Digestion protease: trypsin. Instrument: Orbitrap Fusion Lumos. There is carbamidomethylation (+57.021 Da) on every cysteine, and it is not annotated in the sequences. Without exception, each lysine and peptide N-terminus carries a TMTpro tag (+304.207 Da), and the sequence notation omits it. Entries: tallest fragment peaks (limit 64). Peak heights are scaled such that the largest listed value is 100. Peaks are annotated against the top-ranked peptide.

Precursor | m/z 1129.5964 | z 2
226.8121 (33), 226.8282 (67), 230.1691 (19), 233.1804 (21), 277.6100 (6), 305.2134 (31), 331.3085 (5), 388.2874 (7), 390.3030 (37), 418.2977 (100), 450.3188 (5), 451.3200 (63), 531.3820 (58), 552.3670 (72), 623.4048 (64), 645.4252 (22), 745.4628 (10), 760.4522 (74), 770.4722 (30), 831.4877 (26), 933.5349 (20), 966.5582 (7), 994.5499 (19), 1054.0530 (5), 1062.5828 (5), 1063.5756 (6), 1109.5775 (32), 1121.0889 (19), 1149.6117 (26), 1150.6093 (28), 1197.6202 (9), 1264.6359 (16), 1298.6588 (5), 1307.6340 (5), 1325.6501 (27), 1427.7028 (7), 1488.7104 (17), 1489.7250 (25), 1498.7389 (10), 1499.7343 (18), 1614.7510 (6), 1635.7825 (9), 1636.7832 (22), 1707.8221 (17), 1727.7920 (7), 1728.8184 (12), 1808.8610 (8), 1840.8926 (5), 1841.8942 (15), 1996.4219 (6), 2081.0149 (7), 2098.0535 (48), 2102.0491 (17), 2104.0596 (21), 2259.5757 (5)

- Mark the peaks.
  451.32 y1
552.37 y2
623.40 y3
770.47 y4
933.53 y5
1062.58 y6
1149.61 y7
1264.64 y8
1427.70 y9
1498.74 y10
1727.79 y12
1840.89 y13
418.30 b1
531.38 b2
645.43 b3
760.45 b4
831.49 b5
994.55 b6
1109.58 b7
1325.65 b9
1488.71 b10
1635.78 b11
1307.63 b9-H2O
390.30 a1
966.56 a6
1121.09 p-NH3++
305.21 cleaved tag
1150.61 y7 isotope
1489.73 b10 isotope

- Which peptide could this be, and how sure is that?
  LINDAYDSEYFATK - confident